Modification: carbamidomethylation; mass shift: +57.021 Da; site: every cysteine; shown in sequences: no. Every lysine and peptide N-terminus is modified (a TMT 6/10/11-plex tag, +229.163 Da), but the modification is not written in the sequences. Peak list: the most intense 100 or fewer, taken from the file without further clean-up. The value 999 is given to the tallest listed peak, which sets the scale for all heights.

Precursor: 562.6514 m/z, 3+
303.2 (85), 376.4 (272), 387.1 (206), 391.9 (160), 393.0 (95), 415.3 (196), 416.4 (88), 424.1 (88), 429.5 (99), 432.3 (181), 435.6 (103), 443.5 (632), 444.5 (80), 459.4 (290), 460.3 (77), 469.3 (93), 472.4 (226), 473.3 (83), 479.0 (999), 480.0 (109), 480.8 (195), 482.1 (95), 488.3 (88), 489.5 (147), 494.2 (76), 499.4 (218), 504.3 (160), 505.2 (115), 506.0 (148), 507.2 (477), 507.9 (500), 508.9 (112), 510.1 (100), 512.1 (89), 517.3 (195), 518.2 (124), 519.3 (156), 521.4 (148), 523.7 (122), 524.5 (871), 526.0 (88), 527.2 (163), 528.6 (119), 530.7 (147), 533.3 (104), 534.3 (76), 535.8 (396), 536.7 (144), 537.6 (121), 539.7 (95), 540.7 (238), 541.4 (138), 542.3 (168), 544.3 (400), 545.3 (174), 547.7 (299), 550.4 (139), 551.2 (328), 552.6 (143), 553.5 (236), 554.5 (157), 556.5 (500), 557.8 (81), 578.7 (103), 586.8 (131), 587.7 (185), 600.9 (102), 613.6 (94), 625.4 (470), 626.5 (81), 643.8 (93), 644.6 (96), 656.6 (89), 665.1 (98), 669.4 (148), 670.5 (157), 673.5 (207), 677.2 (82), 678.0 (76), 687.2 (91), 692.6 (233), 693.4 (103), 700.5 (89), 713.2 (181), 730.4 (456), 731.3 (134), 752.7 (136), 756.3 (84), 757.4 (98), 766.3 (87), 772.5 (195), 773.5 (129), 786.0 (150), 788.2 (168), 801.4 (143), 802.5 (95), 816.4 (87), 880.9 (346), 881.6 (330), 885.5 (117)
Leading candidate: LSEAAALAGLQEQR (fairly high, 90%)
Mods: only the fixed ones; Calculated mass: 1684.9311 Da; Precursor error: +0.8 ppm; Matched intensity: 21%; Backbone bonds with an ion: 6 of 13; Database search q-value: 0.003; Protein match: ATP-dependent RNA helicase DHX58 (DHX58, Q96C10); Residues: 265-278; Measured neutral mass: 1684.932 Da
Annotation: y2 (303.2); y3 (432.3); y5 (673.5); y6 (730.4); y7 (801.4); b6 (772.5); b7 (885.5); b7^2+ (443.5); b8^2+ (479.0); b9^2+ (507.2); b12^2+ (692.6); y6 13C (731.3); y7 13C (802.5)

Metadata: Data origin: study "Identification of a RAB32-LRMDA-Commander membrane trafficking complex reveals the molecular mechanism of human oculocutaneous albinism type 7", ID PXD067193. The sample is from Homo sapiens. The sample: material: GFP-trap pulldown from cultured cells; treatment: GFP-trap pull-down; method: TMT 10plex, high-pH fractionated, SPS-MS3, Proteome Discoverer result file. Enzymatic digestion was performed using trypsin. Peptide fragmentation: CID. Fragment masses are of low resolution, good to about 0.5 m/z.